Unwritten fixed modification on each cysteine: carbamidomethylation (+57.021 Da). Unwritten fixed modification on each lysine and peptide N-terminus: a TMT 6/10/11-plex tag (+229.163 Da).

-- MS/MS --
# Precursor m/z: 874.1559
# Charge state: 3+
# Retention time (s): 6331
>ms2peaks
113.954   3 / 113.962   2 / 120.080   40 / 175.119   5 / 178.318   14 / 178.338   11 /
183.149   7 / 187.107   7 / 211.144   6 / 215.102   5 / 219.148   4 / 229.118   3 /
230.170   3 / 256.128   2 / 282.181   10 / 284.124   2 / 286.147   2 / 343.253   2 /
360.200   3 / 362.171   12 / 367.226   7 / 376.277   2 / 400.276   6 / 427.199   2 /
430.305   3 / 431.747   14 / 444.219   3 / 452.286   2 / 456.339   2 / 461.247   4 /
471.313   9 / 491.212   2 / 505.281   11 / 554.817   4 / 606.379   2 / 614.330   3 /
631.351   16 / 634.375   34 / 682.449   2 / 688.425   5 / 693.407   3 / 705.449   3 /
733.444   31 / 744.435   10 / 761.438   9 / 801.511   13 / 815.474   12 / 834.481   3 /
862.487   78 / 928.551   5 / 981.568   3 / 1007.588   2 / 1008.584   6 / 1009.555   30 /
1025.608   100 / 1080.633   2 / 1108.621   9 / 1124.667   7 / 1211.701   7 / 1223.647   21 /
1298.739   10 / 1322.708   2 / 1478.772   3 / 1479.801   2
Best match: GIAYVEFVDVSSVPLAIGLTGQR (prob. 99%)
Modified residues: only the fixed ones | Calculated monoisotopic mass: 2619.4475 Da | Share of listed intensity explained: 80% | Bonds covered: 19 of 22 | Source protein: RNA-binding protein 39 (RBM39, Q14498) | Organism: Homo sapiens | Order taken from the database: G1-I2, G18-L19, G21-Q22
Fragment annotation:
120.080,imm. F
175.119,y1
183.149,PL-CO internal
187.107,VS internal
211.144,PL internal
215.102,VD internal
229.118,VE internal
230.170,tag ion
282.181,PLA internal
360.200,y3
362.171,FVD internal
400.276,b2
444.219,y4-NH3
452.286,PLAIG internal
461.247,y4
471.313,b3
491.212,EFVD internal
606.379,a4
614.330,y6-NH3
631.351,y6
634.375,b4
705.449,a5
733.444,b5
744.435,y7
815.474,y8
862.487,b6
928.551,y9
1008.584,y10-NH3
1009.555,b7
1025.608,y10
1080.633,a8
1108.621,b8
1124.667,y11
1211.701,y12
1223.647,b9
1298.739,y13
1322.708,b10
1478.772,b12-H2O

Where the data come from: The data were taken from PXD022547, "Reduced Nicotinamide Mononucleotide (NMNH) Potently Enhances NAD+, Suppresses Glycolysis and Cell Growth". In terms of species, the sample is from Homo sapiens. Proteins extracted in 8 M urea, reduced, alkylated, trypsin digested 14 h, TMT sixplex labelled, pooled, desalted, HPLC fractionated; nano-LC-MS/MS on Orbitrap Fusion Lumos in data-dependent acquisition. Conditions of this sample: material: cultured cells. Protease: trypsin. MS instrument: Orbitrap Fusion Lumos | fragmentation: HCD.